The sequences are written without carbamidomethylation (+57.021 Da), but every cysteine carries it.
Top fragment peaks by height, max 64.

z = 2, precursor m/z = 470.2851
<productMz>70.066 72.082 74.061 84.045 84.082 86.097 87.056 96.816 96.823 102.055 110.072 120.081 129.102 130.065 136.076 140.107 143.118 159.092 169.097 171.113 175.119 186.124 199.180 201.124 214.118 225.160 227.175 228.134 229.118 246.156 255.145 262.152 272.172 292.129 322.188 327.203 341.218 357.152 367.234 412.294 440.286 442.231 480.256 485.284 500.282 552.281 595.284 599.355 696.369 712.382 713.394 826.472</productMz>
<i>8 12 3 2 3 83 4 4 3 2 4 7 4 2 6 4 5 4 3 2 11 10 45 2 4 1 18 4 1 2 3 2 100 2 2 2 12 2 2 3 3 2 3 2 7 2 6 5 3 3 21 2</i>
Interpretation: LLNVIDPR, secure, 99%
Theoretical neutral mass: 938.5549 Da
Bonds covered: 6 of 7
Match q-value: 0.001
Peptide ends: one end was not made by the enzyme
Order taken from the database: I5-D6
Peak assignments: 70.066 -> imm P | 72.082 -> imm V | 86.097 -> imm L/I | 87.056 -> imm N | 175.119 -> y1+ | 186.124 -> internal-NV-CO | 199.180 -> a2+ | 201.124 -> internal-ID-CO | 214.118 -> internal-NV | 227.175 -> b2+ | 228.134 -> internal-LN | 229.118 -> internal-ID | 255.145 -> y2-NH3+ | 272.172 -> y2+ | 327.203 -> internal-LNV | 341.218 -> b3+ | 412.294 -> a4+ | 440.286 -> b4+ | 442.231 -> internal-NVID | 500.282 -> y4+ | 599.355 -> y5+ | 696.369 -> y6-NH3+ | 713.394 -> y6+ | 826.472 -> y7+

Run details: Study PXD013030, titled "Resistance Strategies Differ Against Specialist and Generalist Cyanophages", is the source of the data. Experimental condition: organism: Synechococcus; treatment: uninfected. The protein sample was treated with trypsin for digestion. Mass spectrometer Q Exactive, fragmentation HCD.